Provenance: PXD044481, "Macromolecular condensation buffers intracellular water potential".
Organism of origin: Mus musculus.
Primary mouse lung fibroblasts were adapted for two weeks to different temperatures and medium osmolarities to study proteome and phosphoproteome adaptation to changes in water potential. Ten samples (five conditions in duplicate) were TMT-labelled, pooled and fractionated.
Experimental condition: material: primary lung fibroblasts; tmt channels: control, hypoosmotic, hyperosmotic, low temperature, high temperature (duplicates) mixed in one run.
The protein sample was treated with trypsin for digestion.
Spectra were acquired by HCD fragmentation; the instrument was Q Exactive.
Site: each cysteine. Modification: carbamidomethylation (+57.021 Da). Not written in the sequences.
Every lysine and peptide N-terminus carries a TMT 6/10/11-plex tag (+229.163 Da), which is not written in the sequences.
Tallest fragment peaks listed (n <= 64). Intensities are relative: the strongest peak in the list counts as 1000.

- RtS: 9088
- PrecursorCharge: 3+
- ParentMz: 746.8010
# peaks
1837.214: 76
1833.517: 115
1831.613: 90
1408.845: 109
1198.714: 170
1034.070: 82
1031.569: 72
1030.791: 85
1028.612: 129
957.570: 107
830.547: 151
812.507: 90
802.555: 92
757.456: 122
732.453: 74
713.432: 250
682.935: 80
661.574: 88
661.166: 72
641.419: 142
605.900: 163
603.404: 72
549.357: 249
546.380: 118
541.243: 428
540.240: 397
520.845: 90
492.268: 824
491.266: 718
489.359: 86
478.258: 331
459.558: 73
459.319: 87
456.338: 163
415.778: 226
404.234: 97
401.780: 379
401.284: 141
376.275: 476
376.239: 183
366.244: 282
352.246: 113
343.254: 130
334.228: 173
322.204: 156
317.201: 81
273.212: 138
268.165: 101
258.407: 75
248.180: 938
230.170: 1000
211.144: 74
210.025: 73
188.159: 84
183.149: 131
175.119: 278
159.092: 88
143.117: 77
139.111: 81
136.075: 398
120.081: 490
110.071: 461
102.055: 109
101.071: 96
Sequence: KGSVPLGLATVLQDLLR (firm, 99%)
Theoretical neutral mass: 2237.3877 Da
Precursor mass error: -2.9 ppm
Share of listed intensity explained: 28%
Bonds covered: 9 of 16
Protein match: Charged multivesicular body protein 7 (Chmp7, Q8R1T1)
Residues: 84-100
Protein's organism: Mus musculus
Assigned peaks: 230.170 [cleaved tag], 366.244 [b3^2+], 175.119 [y1], 549.357 [b7^2+], 415.778 [b4^2+], 1198.714 [y11], 605.900 [b8^2+], 830.547 [b4], 641.419 [b9^2+], 401.284 [y3], 1028.612 [y9], 757.456 [y6], 1408.845 [y13], 957.570 [y8], 101.071 [immonium Q], 802.555 [a4], 520.845 [b6^2+], 682.935 [b10-H2O^2+]